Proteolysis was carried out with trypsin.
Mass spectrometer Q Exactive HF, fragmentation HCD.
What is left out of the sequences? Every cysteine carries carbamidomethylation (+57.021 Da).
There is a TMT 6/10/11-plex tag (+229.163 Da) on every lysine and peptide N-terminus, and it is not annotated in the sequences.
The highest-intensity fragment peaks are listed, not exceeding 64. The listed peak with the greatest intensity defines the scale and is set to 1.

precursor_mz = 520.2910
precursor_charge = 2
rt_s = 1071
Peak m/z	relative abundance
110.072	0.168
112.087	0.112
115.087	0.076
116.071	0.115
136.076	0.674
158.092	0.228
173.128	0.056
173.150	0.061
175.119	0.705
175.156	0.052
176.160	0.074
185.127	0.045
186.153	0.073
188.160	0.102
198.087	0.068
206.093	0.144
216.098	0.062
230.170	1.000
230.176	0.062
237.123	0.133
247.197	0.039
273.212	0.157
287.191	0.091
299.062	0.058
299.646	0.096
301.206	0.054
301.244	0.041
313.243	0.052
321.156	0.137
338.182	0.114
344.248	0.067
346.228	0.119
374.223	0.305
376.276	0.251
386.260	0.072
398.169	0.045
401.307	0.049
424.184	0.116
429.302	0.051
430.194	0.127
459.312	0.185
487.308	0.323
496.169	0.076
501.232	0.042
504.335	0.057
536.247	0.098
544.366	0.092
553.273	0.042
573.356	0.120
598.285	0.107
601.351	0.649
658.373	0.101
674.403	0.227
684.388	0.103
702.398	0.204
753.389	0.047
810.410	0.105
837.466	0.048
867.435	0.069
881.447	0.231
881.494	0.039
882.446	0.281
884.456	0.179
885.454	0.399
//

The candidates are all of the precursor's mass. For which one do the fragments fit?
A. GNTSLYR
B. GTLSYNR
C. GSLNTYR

The answer is C. Series b and y, matched ions: 5 for A, 3 for B and 9 for C.

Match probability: 0.99
Annotation: 112.087 (R-NH3 immonium), 136.076 (Y immonium), 158.092 (y_1-NH3), 175.119 (y_1), 198.087 (int. NT-H2O), 216.098 (int. NT), 230.170 (intact tag), 287.191 (b_1), 321.156 (y_2-NH3), 338.182 (y_2), 346.228 (a_2), 374.223 (b_2), 459.312 (a_3), 487.308 (b_3), 536.247 (y_4-NH3), 553.273 (y_4), 573.356 (a_4), 601.351 (b_4), 674.403 (a_5), 684.388 (b_5-H2O), 702.398 (b_5), 753.389 (y_6)